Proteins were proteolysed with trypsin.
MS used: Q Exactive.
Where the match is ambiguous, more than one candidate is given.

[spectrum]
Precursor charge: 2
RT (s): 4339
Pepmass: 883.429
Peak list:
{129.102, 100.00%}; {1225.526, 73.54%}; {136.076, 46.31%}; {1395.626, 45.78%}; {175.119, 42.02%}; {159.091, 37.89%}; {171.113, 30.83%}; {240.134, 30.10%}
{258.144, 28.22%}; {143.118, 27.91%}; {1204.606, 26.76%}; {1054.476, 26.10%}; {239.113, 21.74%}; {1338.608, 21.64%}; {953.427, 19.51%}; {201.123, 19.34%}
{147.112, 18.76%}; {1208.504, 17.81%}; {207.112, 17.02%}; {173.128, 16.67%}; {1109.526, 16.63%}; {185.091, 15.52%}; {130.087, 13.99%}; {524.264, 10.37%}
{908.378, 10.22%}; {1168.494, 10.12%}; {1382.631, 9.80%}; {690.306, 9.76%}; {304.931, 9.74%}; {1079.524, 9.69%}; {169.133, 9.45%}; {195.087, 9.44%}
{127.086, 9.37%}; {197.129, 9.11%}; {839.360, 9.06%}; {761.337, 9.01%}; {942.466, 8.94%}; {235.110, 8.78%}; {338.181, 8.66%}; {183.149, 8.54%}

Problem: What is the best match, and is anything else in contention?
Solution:
1. GLSLGLGNTNGEEWYR [very high]

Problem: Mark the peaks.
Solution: 136.076 = imm(Y), 143.118 = a2, 159.091 = imm(W), 171.113 = b2, 173.128 = internal LS-28, 175.119 = y1, 201.123 = internal LS, 240.134 = b3-18, 258.144 = b3, 338.181 = y2, 524.264 = y3, 839.360 = y6, 953.427 = y7, 1054.476 = y8, 1168.494 = y9, 1208.504 = y10-17, 1225.526 = y10, 1338.608 = y11, 1395.626 = y12